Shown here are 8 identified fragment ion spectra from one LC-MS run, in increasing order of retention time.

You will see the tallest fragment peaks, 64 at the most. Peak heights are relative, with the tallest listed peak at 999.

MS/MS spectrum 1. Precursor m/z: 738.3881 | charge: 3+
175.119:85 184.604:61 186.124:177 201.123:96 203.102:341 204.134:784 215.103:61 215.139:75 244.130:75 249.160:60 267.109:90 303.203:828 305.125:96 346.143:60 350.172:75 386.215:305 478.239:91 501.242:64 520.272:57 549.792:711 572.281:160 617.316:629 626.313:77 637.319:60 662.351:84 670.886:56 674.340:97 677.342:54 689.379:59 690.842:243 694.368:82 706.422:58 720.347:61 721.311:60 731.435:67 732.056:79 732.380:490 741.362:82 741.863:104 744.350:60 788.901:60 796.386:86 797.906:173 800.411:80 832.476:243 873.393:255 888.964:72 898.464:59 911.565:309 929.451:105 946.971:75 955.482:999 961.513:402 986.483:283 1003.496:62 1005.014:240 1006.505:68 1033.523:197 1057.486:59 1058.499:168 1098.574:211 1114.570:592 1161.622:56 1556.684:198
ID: LDRETEELKHETISLDVGK picked at isotope +1 (prob. 99%)
Monoisotopic mass: 2211.1383 Da; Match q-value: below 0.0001; Precursor neutral mass: 2212.142 Da (M+1 peak)
Annotation: 955.482 -> b16(2+), 303.203 -> y3, 204.134 -> y2, 549.792 -> y10(2+), 617.316 -> b10-18(2+), 1114.570 -> b9, 732.380 -> parent-17(3+), 961.513 -> y9, 986.483 -> b8, 873.393 -> b7, 690.842 -> b11(2+), 832.476 -> y8, 1005.014 -> b17(2+), 1098.574 -> y10, 1033.523 -> b18(2+), 186.124 -> y2-18, 797.906 -> b13(2+), 741.863 -> b12(2+) M+1, 201.123 -> a2, 267.109 -> internal HE, 741.362 -> b12(2+), 732.056 -> parent-18(3+), 626.313 -> b10(2+), 215.139 -> internal TI, 946.971 -> b16-17(2+), 888.964 -> b15-18(2+), 731.435 -> y7, 215.103 -> internal DV, 788.901 -> b13-18(2+), 744.350 -> b6

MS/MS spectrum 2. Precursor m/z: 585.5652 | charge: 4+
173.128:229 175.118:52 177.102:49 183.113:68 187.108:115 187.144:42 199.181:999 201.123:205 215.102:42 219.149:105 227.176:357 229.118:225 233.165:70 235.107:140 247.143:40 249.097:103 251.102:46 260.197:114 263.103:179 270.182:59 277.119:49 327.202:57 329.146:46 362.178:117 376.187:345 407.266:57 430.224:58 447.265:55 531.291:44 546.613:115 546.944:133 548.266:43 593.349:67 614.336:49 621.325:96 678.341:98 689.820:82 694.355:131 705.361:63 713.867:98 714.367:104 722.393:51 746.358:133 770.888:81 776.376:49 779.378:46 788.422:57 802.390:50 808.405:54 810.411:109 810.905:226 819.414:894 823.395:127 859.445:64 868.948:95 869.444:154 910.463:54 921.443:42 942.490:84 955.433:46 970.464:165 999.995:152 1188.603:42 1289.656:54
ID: IILDFVPNHTSNKHEWFIK picked at isotope +1 (prob. 99%)
Monoisotopic mass: 2337.2270 Da; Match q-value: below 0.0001; Precursor neutral mass: 2338.232 Da (M+1 peak)
Annotation: 199.181 -> a2, 819.414 -> y13(2+), 227.176 -> b2, 376.187 -> internal LDF, 810.905 -> y13-17(2+), 229.118 -> internal LD, 201.123 -> internal LD-28, 263.103 -> internal DF, 869.444 -> y14(2+) M+1, 999.995 -> y16(2+), 235.107 -> internal DF-28, 546.944 -> y13(3+) M+1, 546.613 -> y13(3+), 260.197 -> y2, 810.411 -> y13-18(2+), 219.149 -> internal FV-28, 714.367 -> y11(2+) M+1, 713.867 -> y11(2+), 868.948 -> y14(2+), 942.490 -> y15(2+), 770.888 -> y12(2+), 593.349 -> y4, 859.445 -> y6, 705.361 -> y5-17, 430.224 -> y6(2+), 407.266 -> y3, 1289.656 -> y10, 722.393 -> y5, 1188.603 -> y9, 247.143 -> internal FV

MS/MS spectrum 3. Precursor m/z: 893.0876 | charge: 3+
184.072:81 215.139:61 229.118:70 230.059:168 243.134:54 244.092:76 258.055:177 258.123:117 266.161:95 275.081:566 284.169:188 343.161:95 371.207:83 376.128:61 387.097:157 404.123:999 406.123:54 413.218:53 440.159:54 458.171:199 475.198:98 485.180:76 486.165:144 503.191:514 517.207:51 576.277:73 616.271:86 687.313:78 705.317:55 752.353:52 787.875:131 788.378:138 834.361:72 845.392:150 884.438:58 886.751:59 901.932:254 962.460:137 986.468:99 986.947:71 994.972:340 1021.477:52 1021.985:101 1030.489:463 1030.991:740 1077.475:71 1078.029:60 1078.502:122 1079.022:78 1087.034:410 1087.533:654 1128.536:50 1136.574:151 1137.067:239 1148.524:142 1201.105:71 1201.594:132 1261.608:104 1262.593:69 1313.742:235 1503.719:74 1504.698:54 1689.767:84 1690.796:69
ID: C[+57.0215]NEVIAWLDANQLADKEEYEHK picked at isotope +2 (prob. 99%)
Monoisotopic mass: 2674.2333 Da; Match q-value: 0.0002; Precursor neutral mass: 2676.241 Da (M+2 peak)
Annotation: 404.123 -> b3, 1030.991 -> y17(2+) M+1, 1087.533 -> y18(2+) M+1, 275.081 -> b2, 503.191 -> b4, 1030.489 -> y17(2+), 1087.034 -> y18(2+), 994.972 -> y16(2+), 901.932 -> y15(2+), 1137.067 -> y19(2+) M+1, 284.169 -> y2, 258.055 -> b2-17, 387.097 -> b3-17, 1136.574 -> y19(2+), 845.392 -> y14(2+), 486.165 -> b4-17, 1148.524 -> y9, 788.378 -> y13(2+) M+1, 962.460 -> y7, 787.875 -> y13(2+), 1078.502 -> y18-17(2+), 258.123 -> internal AW, 1261.608 -> y10, 1021.985 -> y17-17(2+), 986.468 -> b8, 475.198 -> a4, 343.161 -> internal NEV, 266.161 -> y2-18, 616.271 -> b5, 1689.767 -> y14, 371.207 -> internal IAW, 687.313 -> b6, 485.180 -> b4-18, 244.092 -> internal NE, 1503.719 -> y12, 576.277 -> y4, 834.361 -> y6, 1201.105 -> y20(2+), 1077.475 -> y8, 229.118 -> internal EV, 376.128 -> a3, 1078.029 -> y18-18(2+), 886.751 -> parent-17(3+), 705.317 -> y5, 413.218 -> y3, 1021.477 -> y17-18(2+), 752.353 -> y12(2+)

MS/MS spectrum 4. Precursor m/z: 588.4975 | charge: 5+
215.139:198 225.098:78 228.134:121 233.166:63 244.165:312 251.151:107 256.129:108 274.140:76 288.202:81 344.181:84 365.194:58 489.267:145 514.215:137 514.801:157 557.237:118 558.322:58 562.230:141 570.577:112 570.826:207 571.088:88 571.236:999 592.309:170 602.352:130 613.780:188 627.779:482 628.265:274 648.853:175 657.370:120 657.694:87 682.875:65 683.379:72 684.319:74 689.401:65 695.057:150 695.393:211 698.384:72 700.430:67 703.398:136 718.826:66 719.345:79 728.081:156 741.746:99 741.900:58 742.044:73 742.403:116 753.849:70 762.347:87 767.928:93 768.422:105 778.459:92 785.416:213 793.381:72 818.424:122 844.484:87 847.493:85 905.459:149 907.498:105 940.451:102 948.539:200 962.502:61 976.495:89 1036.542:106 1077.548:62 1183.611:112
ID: HSSAEYHTNNLLSSVLFEEGINHIPK picked at isotope +2 (prob. 99%)
Monoisotopic mass: 2935.4464 Da; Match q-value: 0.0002; Precursor neutral mass: 2937.451 Da (M+2 peak)
Annotation: 571.236 -> b10(2+), 627.779 -> b11(2+), 244.165 -> y2, 785.416 -> y14(2+), 648.853 -> y11(2+), 592.309 -> y10(2+), 489.267 -> internal VLFE, 562.230 -> b10-18(2+), 514.215 -> b9(2+), 228.134 -> internal NL, 742.403 -> y13(2+) M+1, 1183.611 -> y10, 256.129 -> internal SSV-18, 251.151 -> internal HI, 1036.542 -> y9, 907.498 -> y8, 778.459 -> y7, 762.347 -> b14-18(2+), 225.098 -> b2, 274.140 -> internal SSV, 684.319 -> b12(2+), 698.384 -> y12(2+), 718.826 -> b13-18(2+), 741.900 -> y13(2+), 365.194 -> internal INH

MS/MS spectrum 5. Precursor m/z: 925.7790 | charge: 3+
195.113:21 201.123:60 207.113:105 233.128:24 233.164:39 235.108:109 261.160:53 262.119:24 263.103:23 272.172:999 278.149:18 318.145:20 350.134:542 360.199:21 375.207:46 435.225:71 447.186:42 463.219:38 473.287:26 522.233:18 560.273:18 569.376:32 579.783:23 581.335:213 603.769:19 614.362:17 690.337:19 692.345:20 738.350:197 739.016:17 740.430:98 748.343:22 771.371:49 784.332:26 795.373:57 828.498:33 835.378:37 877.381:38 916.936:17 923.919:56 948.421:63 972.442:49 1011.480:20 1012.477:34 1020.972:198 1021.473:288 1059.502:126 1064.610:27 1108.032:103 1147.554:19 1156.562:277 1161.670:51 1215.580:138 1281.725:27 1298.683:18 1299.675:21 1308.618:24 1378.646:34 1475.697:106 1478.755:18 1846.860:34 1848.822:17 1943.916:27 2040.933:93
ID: SFDIPPPPMEADHAYYDTIVKDPR picked at isotope +1 (prob. 90%)
Monoisotopic mass: 2773.3058 Da; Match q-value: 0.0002; Precursor neutral mass: 2774.315 Da (M+1 peak)
Annotation: 272.172 -> y2, 350.134 -> b3, 1156.562 -> y20(2+), 1059.502 -> y18(2+), 235.108 -> b2, 207.113 -> a2, 1108.032 -> y19(2+), 435.225 -> a4, 463.219 -> b4, 828.498 -> y7, 263.103 -> internal FD, 195.113 -> internal PP, 1147.554 -> y20-18(2+), 560.273 -> b5, 614.362 -> y5

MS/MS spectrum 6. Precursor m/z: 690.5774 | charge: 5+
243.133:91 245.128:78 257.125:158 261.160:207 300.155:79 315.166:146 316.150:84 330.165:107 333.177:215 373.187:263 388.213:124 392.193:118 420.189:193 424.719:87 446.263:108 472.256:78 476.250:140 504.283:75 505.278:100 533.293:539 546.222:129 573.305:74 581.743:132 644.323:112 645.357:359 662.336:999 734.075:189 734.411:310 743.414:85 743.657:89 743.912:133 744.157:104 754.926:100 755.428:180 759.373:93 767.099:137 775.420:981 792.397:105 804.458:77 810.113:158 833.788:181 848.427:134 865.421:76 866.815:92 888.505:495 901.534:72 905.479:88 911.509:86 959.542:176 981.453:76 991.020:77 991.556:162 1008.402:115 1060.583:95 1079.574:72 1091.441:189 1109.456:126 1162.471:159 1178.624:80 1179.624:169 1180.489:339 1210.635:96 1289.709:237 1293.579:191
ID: FLSQPFQVAEVFTGHAGKLVPLEETIKGFQK picked at isotope +3 (prob. 90%)
Monoisotopic mass: 3444.8446 Da; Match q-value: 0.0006; Precursor neutral mass: 3447.851 Da (M+3 peak)
Annotation: 645.357 -> y11(2+), 734.411 -> y20(3+) M+1, 1289.709 -> y11, 261.160 -> b2, 734.075 -> y20(3+), 833.788 -> y23(3+), 810.113 -> y22(3+), 476.250 -> b4, 767.099 -> y21(3+), 848.427 -> b7, 866.815 -> y24(3+), 804.458 -> y7-17, 573.305 -> b5, 1079.574 -> y9

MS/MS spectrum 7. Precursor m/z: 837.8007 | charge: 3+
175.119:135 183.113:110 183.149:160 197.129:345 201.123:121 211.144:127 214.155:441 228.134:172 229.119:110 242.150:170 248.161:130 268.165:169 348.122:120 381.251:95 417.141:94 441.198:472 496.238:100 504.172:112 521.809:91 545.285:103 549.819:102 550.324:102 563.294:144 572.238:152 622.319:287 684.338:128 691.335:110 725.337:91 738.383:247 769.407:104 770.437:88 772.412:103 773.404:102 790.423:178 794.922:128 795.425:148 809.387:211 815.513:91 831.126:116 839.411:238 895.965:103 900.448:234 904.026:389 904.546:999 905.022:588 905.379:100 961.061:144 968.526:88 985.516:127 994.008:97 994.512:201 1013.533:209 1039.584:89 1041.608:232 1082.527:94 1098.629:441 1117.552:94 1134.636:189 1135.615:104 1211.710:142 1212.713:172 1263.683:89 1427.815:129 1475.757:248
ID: QITDMLPGILSQLGPEGITQLKR picked at isotope +3 (prob. 90%)
Monoisotopic mass: 2507.3781 Da; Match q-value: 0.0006; Precursor neutral mass: 2510.380 Da (M+3 peak)
Annotation: 441.198 -> b4-17, 1098.629 -> y10, 214.155 -> a2, 904.026 -> y17(2+), 1041.608 -> y9, 1212.713 -> y11 M+1, 242.150 -> b2, 268.165 -> internal LPG, 572.238 -> b5-17, 1211.710 -> y11, 175.119 -> y1, 684.338 -> b6-18, 348.122 -> internal TDM, 831.126 -> parent-17(3+), 550.324 -> y10(2+) M+1, 549.819 -> y10(2+), 381.251 -> internal LPGI, 815.513 -> y7

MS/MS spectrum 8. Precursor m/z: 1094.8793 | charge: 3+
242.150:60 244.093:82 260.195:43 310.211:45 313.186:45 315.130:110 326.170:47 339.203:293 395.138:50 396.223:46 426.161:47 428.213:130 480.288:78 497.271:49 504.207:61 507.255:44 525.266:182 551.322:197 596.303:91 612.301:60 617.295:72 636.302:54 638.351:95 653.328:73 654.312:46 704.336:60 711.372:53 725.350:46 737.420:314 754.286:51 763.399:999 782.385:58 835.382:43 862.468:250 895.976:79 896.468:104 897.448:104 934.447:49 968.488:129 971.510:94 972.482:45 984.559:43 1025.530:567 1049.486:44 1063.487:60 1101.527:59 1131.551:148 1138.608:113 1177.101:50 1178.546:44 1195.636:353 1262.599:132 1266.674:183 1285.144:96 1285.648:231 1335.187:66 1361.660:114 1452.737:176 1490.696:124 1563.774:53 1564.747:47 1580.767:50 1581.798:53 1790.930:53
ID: ALQDPLVC[+57.0215]AYMVEPIQGEAGIYVPDAGYLK picked at isotope +2 (prob. 90%); ALQDPLVC[+57.0215]AYMVEPIQ[+0.9840]GEAGIYVPDAGYLK picked at isotope +1 (prob. 10%)
A deamidated peptide is hard to tell from a heavier isotope of the unmodified one.
Monoisotopic mass: 3279.6196 Da; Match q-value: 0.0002; Precursor neutral mass: 3281.616 Da (M+2 peak)
Annotation under the best match: 763.399 -> y7, 1025.530 -> y9, 1195.636 -> y11, 737.420 -> b7, 339.203 -> internal PIQ, 862.468 -> y8, 551.322 -> y5, 1266.674 -> y12, 525.266 -> b5, 1452.737 -> y14, 1131.551 -> b10, 1262.599 -> b11, 428.213 -> b4, 968.488 -> b9, 1490.696 -> b13, 1361.660 -> b12, 1138.608 -> y10, 315.130 -> internal QGE, 897.448 -> b8, 638.351 -> b6, 596.303 -> internal PIQGEA, 244.093 -> internal QD, 895.976 -> y17(2+), 617.295 -> internal PDAGYL, 504.207 -> internal PDAGY, 242.150 -> internal LQ, 782.385 -> y15-17(2+), 1563.774 -> y15-17, 1790.930 -> y17, 395.138 -> internal C[+57.0215]AY, 497.271 -> a5, 326.170 -> internal DPL, 396.223 -> internal PIQG, 313.186 -> b3, 310.211 -> internal PLV, 507.255 -> b5-18, 260.195 -> y2

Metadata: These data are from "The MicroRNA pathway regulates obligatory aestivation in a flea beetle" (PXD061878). Species sampled: Psylliodes chrysocephalus. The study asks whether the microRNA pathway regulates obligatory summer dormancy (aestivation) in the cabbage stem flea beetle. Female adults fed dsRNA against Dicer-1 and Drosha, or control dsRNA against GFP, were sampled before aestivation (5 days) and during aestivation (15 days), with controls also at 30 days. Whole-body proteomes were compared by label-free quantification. Sample details: material: whole body, adult females (pool of 4). Digestion enzyme: trypsin. Fragment spectra were generated by HCD and measured on Q Exactive.